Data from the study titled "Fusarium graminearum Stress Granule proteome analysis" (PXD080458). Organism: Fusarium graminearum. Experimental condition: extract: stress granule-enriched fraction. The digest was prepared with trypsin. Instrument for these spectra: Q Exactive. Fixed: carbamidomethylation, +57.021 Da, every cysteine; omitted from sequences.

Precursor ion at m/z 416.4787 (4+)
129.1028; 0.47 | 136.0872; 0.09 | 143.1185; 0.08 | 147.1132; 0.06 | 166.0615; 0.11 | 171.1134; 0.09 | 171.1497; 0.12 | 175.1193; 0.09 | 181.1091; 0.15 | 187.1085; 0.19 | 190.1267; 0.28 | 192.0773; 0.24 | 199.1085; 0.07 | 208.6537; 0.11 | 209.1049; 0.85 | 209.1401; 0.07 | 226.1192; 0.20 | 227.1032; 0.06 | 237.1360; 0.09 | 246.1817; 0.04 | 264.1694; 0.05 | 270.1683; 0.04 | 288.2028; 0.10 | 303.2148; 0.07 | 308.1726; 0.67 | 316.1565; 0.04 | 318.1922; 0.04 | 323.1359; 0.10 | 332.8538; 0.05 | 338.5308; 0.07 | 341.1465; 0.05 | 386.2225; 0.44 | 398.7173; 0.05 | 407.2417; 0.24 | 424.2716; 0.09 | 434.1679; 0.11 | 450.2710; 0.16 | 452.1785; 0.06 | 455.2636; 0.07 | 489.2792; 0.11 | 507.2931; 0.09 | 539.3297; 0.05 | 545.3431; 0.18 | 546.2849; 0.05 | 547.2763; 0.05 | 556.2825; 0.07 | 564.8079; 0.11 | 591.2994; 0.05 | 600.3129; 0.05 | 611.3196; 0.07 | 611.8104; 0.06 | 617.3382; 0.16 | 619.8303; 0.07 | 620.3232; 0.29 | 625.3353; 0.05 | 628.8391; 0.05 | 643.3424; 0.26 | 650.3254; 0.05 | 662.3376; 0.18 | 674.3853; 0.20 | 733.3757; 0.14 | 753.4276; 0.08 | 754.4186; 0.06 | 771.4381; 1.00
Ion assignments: 147.1132 is y1, 303.2148 is y2, 208.6537 is y3^2, 545.3431 is y4, 674.3853 is y5, 771.4381 is y6, 386.2225 is y6^2, 450.2710 is y7^2, 507.2931 is y8^2, 338.5308 is y8^3, 564.8079 is y9^2, 628.8391 is y10^2, 209.1049 is b2, 308.1726 is b3, 407.2417 is b4, 650.3254 is b6, 129.1028 is y1-H2O, 264.1694 is y4-H2O^2, 753.4276 is y6-H2O, 754.4186 is y6-NH3, 619.8303 is y10-H2O^2, 620.3232 is y10-NH3^2, 181.1091 is a2, 199.1085 is int PE-CO, 209.1401 is int HV-CO, 227.1032 is int PE, 237.1360 is int HV, 625.3353 is int PEELR
Candidate peptides: {"AHVVQDNKPEELRK": "firm"}
Calculated mass: 1661.8849 Da
Precursor error: +0.5 ppm
Share of listed intensity explained: 62%
Cleavages seen: 12 of 13
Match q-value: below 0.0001
From protein: Mediator of RNA polymerase II transcription subunit 18 (MED18, A0A2H3FJQ4)
Organism: Gibberella zeae
Precursor neutral mass: 1661.886 Da
Residues the ladder does not order: A1-H2